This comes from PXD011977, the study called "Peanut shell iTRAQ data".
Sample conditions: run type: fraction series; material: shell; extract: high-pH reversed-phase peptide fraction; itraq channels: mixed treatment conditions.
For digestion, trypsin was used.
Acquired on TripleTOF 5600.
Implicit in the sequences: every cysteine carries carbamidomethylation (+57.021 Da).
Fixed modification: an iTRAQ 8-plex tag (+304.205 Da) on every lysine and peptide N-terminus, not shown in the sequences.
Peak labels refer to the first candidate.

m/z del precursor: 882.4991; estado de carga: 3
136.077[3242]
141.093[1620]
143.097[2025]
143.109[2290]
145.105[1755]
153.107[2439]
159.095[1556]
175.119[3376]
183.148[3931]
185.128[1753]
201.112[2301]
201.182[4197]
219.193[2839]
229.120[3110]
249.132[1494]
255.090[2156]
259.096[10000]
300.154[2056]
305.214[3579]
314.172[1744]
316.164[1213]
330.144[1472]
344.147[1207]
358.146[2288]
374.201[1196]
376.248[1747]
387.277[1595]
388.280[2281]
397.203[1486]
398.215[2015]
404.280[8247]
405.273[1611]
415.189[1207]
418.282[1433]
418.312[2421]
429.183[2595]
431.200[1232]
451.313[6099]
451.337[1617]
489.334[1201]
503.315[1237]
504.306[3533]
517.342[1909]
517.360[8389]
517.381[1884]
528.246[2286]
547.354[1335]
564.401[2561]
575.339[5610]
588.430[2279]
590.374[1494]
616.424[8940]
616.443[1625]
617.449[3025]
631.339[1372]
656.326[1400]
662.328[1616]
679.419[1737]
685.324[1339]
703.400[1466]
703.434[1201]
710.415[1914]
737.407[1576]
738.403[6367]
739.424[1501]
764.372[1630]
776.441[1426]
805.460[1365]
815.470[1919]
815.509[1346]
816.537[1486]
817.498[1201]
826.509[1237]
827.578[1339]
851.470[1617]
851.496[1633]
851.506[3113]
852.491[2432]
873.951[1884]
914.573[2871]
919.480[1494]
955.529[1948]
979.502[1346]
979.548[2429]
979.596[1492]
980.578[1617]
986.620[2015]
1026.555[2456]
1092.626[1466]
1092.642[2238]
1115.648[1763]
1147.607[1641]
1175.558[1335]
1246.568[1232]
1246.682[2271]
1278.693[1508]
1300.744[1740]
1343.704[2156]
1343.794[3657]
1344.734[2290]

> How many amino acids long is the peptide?
Peptide length = 18 residues.

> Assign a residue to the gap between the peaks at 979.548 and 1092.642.
A gap of 113.094 fits leucine or isoleucine (L/I), residue mass 113.084.

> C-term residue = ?
K = lysine.

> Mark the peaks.
451.313: y1; 564.401: y2; 679.419: y3; 826.509: y4; 955.529: y5; 376.248: b1; 504.306: b2; 575.339: b3; 738.403: b4; 851.496: b5; 979.548: b6; 1092.642: b7; 1278.693: b9; 547.354: a3; 710.415: a4; 136.077: Y immonium; 305.214: tag ion

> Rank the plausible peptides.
{"AQAYIQLADLDLAEFDIK": 0.99}

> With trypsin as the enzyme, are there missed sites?
No missed cleavages.